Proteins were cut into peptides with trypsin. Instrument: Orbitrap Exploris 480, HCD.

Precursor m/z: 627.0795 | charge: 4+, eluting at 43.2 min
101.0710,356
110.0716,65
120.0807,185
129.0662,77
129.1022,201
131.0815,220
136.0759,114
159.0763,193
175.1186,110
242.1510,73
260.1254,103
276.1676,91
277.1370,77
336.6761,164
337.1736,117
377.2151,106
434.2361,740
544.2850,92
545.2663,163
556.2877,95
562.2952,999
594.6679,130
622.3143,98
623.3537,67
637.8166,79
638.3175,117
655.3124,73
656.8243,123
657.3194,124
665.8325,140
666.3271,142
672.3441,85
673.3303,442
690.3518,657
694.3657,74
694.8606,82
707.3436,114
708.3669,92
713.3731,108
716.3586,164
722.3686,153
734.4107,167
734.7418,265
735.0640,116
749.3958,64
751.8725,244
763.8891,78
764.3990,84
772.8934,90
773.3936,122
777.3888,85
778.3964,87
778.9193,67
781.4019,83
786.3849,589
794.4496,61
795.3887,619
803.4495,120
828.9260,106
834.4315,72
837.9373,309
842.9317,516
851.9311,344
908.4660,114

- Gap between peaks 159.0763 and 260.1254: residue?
  They sit 101.0491 apart, and that matches threonine (T) (residue mass 101.0477).

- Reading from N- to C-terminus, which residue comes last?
  The residue is arginine (R).

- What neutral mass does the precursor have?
  Using (m/z − 1.00728) × 4, the mass is 2504.289 Da.

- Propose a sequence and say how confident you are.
  SATPNSLFRHYLDSLIQQGTTR
Match probability: 99%

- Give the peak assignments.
    175.1186 y(1)
  276.1676 y(2)
  377.2151 y(3)
  434.2361 y(4)
  562.2952 y(5)
  690.3518 y(6)
  749.3958 y(19) 3+
  159.0763 b(2)
  260.1254 b(3)
  556.2877 b(10) 2+
  637.8166 b(11) 2+
  694.3657 b(12) 2+
  751.8725 b(13) 2+
  795.3887 b(14) 2+
  851.9311 b(15) 2+
  908.4660 b(16) 2+
  544.2850 y(5)-H2O
  545.2663 y(5)-NH3
  672.3441 y(6)-H2O
  673.3303 y(6)-NH3
  336.6761 y(6)-H2O 2+
  786.3849 b(14)-H2O 2+
  842.9317 b(15)-H2O 2+
  131.0815 a(2)
  242.1510 internal IQ
  101.0710 Q immonium
  110.0716 H immonium
  120.0807 F immonium
  136.0759 Y immonium
  638.3175 b(11) 2+ M+1

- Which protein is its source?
  Type-4 uracil-DNA glycosylase (Amuc_1116, B2UR57), residues 2 to 23.

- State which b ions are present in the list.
  b2, b3, b10, b11, b12, b13, b14, b15 and b16.

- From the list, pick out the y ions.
  y1, y2, y3, y4, y5, y6 and y19.